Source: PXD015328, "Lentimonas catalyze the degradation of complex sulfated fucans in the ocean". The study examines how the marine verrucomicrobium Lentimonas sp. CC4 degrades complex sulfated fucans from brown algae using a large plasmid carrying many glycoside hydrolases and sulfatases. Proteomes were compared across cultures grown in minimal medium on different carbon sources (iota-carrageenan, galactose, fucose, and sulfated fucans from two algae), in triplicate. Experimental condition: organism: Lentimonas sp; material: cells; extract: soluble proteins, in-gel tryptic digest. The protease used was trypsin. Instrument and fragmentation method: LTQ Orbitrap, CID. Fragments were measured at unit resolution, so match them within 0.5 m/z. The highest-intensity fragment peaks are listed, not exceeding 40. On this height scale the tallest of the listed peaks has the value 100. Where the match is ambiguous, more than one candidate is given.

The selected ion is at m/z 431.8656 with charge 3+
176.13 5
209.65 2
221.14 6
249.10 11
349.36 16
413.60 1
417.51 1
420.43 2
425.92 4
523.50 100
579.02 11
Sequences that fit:
1. FTPDENGDSRR (90%)
Modified residues: none
Molecular formula: C52H80N18O21
Calculated mass: 1292.5745 Da
Precursor error: +0.3 ppm
Bond coverage: 2 of 10
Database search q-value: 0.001
Measured neutral mass: 1292.575 Da
Order not fixed by the main ion series: F1-T2, P3-D8, S9-R11
Peak annotations:
176.13 5 ?
209.65 2 y3++
221.14 6 a2
249.10 11 b2
349.36 16 y9+++
413.60 1 ?
417.51 1 ?
420.43 2 ?
425.92 4 p-H2O+++
523.50 100 y9++
579.02 11 ?